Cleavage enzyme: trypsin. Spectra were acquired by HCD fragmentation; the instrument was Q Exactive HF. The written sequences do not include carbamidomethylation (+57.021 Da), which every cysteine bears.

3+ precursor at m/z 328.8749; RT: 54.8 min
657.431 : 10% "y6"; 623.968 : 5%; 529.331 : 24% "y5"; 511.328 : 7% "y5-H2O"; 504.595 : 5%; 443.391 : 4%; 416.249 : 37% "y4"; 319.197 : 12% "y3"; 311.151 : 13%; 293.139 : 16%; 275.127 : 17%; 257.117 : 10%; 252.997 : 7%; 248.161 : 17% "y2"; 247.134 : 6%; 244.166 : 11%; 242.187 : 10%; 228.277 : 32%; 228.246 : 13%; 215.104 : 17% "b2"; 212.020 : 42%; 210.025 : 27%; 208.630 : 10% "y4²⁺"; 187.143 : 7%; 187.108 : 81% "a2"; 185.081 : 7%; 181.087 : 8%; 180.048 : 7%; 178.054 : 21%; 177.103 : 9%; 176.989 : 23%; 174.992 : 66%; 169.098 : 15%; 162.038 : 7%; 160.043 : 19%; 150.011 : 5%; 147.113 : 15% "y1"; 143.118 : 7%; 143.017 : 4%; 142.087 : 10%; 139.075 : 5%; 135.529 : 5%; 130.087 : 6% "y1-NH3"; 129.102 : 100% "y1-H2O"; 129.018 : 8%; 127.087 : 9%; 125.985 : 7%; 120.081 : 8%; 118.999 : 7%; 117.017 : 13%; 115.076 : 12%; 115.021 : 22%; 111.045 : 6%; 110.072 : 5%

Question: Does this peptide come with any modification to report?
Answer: No modification to report.

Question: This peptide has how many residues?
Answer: The peptide has 9 residues.

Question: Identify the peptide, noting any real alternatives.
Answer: DVLKLPATK (very strong)